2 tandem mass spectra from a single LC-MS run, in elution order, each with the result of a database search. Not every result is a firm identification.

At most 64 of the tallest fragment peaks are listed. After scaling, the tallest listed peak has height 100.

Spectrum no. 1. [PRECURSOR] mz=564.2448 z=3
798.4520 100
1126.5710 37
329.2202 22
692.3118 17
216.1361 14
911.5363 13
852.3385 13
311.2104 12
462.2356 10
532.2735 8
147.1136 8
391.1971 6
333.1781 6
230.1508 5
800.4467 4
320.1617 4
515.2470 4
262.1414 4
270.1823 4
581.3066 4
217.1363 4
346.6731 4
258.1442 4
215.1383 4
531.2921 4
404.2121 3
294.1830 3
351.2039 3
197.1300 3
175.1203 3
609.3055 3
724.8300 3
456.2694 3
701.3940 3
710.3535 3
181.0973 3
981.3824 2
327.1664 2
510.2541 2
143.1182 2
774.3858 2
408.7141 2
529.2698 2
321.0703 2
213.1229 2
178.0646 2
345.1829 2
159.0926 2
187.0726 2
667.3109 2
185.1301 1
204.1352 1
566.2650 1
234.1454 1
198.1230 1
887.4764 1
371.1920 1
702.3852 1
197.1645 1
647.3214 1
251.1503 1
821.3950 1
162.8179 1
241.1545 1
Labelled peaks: y1 (147.11); y2 (262.14); b2 (320.16); y3 (333.18); b6-H2O^2+ (346.67); b3 (391.20); y4 (404.21); b4 (462.24); y5-NH3 (515.25); y5 (532.27); a5 (581.31); b5 (609.31); y6 (692.31); b6 (710.35); b7-H2O (821.40); y7 (852.34); y8 (981.38)
Peptide call: YK(fo)AAFTEC(cam)C(cam)QAADK (0.80) or (fo)-YKAAFTEC(cam)C(cam)QAADK (0.10)
The peaks do not settle the modification site.

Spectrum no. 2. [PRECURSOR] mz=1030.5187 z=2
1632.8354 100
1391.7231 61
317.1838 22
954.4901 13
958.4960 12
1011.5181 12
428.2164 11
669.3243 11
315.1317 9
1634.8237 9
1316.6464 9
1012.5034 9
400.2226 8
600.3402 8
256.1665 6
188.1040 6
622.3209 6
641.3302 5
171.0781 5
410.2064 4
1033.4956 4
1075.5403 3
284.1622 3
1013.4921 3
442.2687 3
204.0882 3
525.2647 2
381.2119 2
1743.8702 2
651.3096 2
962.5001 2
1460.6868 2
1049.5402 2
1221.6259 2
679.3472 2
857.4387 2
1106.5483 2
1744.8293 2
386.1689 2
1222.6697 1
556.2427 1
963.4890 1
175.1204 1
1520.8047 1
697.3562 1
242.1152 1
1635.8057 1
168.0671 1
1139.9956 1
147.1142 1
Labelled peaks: y1 (147.11); int P(ox)G (171.08); int P(ox)GA (242.12); int P(ox)GI (284.16); b4 (315.13); y3 (317.18); a5 (400.22); b5-H2O (410.21); b5 (428.22); y6 (600.34); a8 (641.33); b8-H2O (651.31); b8 (669.32); y9 (857.44); y10 (954.49); y21^2+ (958.50); y11 (1011.52); b12 (1049.54); b13 (1106.55); b15 (1316.65); y15 (1391.72); b17 (1460.69); y18 (1632.84); b20 (1743.87)
Peptide call: GSP(ox)GIP(ox)GAP(ox)GPIGPP(ox)GSP(ox)GLP(ox)GK (0.60) or other (0.40)

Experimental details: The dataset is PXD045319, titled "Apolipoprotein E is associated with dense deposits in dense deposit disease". The sample under study is from Homo sapiens. The study compares the glomerular proteome of two forms of C3 glomerulopathy, dense deposit disease and C3 glomerulonephritis, to explain why deposits appear dense only in dense deposit disease. Glomeruli were laser-microdissected from kidney biopsies of patient cases and controls and analysed by label-free LC-MS/MS. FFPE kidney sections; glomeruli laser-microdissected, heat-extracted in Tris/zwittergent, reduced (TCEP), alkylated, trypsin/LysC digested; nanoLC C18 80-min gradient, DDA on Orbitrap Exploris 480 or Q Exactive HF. Recorded for this sample: material: laser-microdissected glomeruli (FFPE kidney biopsy); clinical group: C3 glomerulonephritis. Proteolysis: trypsin.